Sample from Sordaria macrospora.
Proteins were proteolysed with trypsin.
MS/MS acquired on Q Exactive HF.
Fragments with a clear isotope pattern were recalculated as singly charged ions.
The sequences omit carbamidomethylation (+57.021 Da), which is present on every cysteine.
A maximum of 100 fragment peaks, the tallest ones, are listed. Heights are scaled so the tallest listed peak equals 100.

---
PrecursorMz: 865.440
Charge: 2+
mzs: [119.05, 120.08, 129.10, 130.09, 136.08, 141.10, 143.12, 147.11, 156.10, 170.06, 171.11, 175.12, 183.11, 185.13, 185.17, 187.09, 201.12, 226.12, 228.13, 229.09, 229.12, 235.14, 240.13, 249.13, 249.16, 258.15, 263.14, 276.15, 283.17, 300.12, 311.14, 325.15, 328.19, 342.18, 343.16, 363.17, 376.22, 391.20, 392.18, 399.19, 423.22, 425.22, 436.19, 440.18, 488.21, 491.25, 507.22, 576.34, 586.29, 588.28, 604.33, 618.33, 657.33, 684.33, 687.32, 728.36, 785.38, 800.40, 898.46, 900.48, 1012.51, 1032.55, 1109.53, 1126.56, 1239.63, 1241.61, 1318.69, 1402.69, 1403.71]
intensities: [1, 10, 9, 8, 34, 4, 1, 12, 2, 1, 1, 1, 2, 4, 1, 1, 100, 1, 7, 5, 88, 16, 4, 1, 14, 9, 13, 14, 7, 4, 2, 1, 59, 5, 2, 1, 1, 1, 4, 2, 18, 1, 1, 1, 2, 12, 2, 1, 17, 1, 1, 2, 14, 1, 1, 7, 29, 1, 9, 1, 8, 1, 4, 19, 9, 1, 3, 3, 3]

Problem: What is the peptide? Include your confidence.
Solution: DIVYLNNLGAAYFEK
Chance of being right: 99%

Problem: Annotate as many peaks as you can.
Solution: y1 (147.11), y2 (276.15), y3 (423.22), y4 (586.29), y5 (657.33), y6 (728.36), y7 (785.38), y8 (898.46), y9 (1012.51), y10 (1126.56), y11 (1239.63), b2 (229.12), b3 (328.19), b4 (491.25), y1-H2O (129.10), y1-NH3 (130.09), y2-H2O (258.15), y10-NH3 (1109.53), a2 (201.12), internal-LG-CO (143.12), internal-LG (171.11), internal-LN (228.13), internal-NN (229.09), internal-VY-CO (235.14), internal-VY (263.14), internal-YF (311.14), internal-LNN (342.18), internal-GAAY (363.17), internal-IVY (376.22), internal-YLN (391.20), internal-YFE (440.18), imm(F) (120.08), imm(Y) (136.08)

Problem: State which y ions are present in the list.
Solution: y1, y2, y3, y4, y5, y6, y7, y8, y9, y10 and y11.

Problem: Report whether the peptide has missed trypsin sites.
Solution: The peptide contains none.

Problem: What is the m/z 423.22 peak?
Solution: The peak at m/z 423.22 belongs to y3, i.e. the last 3 residues (FEK), charge 1+.

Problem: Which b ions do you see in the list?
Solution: b2, b3 and b4.